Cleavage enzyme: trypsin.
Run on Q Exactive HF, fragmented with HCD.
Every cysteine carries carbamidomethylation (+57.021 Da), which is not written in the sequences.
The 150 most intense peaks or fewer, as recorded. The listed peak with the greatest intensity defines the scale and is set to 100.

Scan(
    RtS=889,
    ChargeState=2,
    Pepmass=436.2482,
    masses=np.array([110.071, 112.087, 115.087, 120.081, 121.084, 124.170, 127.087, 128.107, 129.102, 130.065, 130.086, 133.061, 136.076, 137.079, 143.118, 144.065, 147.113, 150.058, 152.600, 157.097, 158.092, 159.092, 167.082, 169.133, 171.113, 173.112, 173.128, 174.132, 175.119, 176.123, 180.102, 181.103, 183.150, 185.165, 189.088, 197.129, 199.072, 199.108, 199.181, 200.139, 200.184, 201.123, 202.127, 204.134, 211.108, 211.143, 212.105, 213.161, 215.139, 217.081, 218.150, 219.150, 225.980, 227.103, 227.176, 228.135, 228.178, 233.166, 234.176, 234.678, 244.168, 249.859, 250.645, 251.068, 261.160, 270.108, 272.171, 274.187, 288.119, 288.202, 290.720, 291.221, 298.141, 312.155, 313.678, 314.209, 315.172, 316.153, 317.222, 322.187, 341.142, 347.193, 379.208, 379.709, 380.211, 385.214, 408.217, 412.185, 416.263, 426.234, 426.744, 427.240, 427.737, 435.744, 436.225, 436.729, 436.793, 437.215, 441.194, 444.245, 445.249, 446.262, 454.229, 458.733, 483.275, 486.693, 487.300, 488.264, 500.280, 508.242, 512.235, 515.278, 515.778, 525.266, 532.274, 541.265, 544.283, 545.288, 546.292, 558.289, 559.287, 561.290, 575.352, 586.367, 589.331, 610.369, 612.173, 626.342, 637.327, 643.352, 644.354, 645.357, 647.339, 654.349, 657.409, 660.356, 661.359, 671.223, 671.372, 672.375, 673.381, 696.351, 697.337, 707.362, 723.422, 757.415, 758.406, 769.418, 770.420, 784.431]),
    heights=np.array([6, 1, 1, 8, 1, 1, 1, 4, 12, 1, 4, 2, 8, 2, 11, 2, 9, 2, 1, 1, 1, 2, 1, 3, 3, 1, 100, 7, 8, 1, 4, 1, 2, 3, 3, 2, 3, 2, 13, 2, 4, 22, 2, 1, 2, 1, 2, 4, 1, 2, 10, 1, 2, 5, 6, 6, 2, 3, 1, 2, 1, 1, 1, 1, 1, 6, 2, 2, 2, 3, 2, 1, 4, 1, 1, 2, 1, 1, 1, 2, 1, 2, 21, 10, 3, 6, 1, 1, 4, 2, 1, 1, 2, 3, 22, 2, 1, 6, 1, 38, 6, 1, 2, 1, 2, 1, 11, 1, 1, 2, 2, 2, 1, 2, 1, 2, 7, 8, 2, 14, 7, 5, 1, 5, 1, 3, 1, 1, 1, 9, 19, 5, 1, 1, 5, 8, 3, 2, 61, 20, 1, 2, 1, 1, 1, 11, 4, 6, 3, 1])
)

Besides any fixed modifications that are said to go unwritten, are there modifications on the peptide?
Negative.

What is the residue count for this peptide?
A total of 8 residues.

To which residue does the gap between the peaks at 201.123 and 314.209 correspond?
With a residue mass of 113.084, leucine or isoleucine (L/I) matches the gap of 113.086.

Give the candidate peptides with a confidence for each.
1. SILNPEAK: 0.99

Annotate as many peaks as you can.
129.102 = y_1-H2O, 130.086 = y_1-NH3, 147.113 = y_1, 173.128 = a_2, 174.132 = a_2 isotope, 199.108 = int. PE-CO, 199.181 = int. IL-CO, 200.139 = y_2-H2O, 200.184 = int. IL-CO isotope, 201.123 = b_2, 202.127 = b_2 isotope, 212.105 = int. NP, 218.150 = y_2, 227.103 = int. PE, 227.176 = int. IL, 228.135 = int. LN, 228.178 = int. IL isotope, 298.141 = int. PEA, 314.209 = b_3, 347.193 = y_3, 412.185 = int. NPEA, 426.234 = y_4-H2O, 427.240 = y_4-H2O isotope, 427.737 = precursor-NH3++, 444.245 = y_4, 445.249 = y_4 isotope, 454.229 = int. LNPE, 541.265 = y_5-NH3, 558.289 = y_5, 559.287 = y_5 isotope, 654.349 = b_6, 671.372 = y_6, 672.375 = y_6 isotope, 673.381 = y_6 2nd isotope
Likely also present: DTAVAGLAR (2+), giving 175.119 = y_1, 217.081 = b_2, 288.119 = b_3, 416.263 = y_4, 487.300 = y_5, 586.367 = y_6, 657.409 = y_7